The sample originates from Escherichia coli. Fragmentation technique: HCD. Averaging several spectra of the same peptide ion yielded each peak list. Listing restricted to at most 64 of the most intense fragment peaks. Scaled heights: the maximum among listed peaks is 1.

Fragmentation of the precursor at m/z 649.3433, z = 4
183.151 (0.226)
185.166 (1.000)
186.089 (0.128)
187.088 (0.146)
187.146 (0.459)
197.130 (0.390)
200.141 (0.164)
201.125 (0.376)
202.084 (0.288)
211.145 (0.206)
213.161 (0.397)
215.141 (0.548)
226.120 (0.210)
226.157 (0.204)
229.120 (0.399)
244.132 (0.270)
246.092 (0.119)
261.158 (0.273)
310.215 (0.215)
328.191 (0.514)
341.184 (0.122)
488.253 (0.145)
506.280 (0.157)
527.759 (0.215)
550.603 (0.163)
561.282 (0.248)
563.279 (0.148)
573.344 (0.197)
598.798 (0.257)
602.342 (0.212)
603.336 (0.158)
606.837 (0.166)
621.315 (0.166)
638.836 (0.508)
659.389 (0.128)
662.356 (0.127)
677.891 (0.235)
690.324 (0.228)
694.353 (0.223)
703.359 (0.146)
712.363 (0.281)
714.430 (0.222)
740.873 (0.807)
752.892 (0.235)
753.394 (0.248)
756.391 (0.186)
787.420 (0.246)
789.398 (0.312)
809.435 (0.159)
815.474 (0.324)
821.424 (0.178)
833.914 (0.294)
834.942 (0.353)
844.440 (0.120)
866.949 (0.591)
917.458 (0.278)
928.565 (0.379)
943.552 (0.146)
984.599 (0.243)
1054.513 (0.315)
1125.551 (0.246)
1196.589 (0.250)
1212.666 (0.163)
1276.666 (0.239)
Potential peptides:
- LTLPKDFLWGGAVAAHQVEGGWNK (prob. 0.99)
Modified residues: none
Molecular formula: C121H180N32O32
Theoretical neutral mass: 2593.3441 Da
Intensity explained: 53%
Protein: 6-phospho-beta-glucosidase BglA (bglA, Q46829)
Species: Escherichia coli
Stretches of unproven order: L1-T2, P4-F7, G11-V13, G20-W22, N23-K24
Matched peaks: int. LP-CO at 183.151 | int. GGA at 186.089 | a2 at 187.146 | b2-H2O at 197.130 | int. VE-CO at 201.125 | int. LP at 211.145 | b2 at 215.141 | int. PK at 226.157 | int. VE at 229.120 | y2-NH3 at 244.132 | y2 at 261.158 | b3-H2O at 310.215 | int. PKD at 341.184 | int. PKDF at 488.253 | y9²⁺ at 527.759 | y5 at 561.282 | y10²⁺ at 563.279 | y11²⁺ at 598.798 | y6 at 690.324 | y14-H2O²⁺ at 703.359 | y14²⁺ at 712.363 | y15²⁺ at 740.873 | y21³⁺ at 756.391 | int. PKDFLW at 787.420 | y7 at 789.398 | b7 at 815.474 | y16²⁺ at 833.914 | y8 at 917.458 | b8 at 928.565 | y9 at 1054.513 | y10 at 1125.551 | y11 at 1196.589